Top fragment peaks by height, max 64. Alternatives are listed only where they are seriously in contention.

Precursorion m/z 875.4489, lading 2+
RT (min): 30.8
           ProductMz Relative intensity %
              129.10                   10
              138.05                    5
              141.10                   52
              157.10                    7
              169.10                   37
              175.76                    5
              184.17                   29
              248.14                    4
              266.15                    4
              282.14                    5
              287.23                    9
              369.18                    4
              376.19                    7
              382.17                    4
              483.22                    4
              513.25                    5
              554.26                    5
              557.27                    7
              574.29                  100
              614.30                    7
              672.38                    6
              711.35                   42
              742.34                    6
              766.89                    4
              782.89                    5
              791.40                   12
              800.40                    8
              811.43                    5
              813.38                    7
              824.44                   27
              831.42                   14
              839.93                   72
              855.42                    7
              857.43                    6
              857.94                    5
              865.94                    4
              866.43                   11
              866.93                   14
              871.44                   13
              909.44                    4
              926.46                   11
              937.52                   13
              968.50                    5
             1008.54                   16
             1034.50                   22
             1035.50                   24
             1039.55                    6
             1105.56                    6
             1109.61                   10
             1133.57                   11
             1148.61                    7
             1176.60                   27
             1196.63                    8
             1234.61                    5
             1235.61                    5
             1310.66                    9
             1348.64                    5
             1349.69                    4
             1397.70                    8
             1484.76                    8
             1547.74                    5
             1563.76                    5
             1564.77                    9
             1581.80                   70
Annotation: 141.10: a(2); 169.10: b(2); 248.14: b(3)-H2O; 266.15: b(3); 282.14: int(PPS); 369.18: int(PPSS); 554.26: b(6); 557.27: y(5)-NH3; 574.29: y(5); 711.35: y(6); 742.34: b(8); 782.89: y(15)-NH3 2+; 791.40: y(15) 2+; 813.38: b(9); 824.44: y(7); 831.42: y(16)-NH3 2+; 839.93: y(16) 2+; 866.43: prec-H2O 2+; 866.93: prec-NH3 2+; 909.44: b(10)-NH3; 926.46: b(10); 937.52: y(8); 1008.54: y(9); 1039.55: b(11); 1109.61: y(10); 1148.61: a(12); 1176.60: b(12); 1196.63: y(11); 1310.66: y(12); 1397.70: y(13); 1484.76: y(14); 1563.76: y(15)-H2O; 1564.77: y(15)-NH3; 1581.80: y(15)
Assignment: APPSSNSTAILHPSSRQ (confidence 0.99)
Modifications: none
Molecular formula: C73H120N24O26
Error: +1.5 ppm
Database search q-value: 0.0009
Precursor neutral mass: 1748.883 Da
Residues whose order the peaks leave open: P13-Q17

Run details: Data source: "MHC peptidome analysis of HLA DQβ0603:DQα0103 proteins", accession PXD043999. Derived from Homo sapiens. Conditions of this sample: material: EBV-transformed B cell line, HLA-DQ peptidome. No enzymatic digestion preceded the measurement of these peptides. Instrument: Q Exactive; fragmentation: HCD.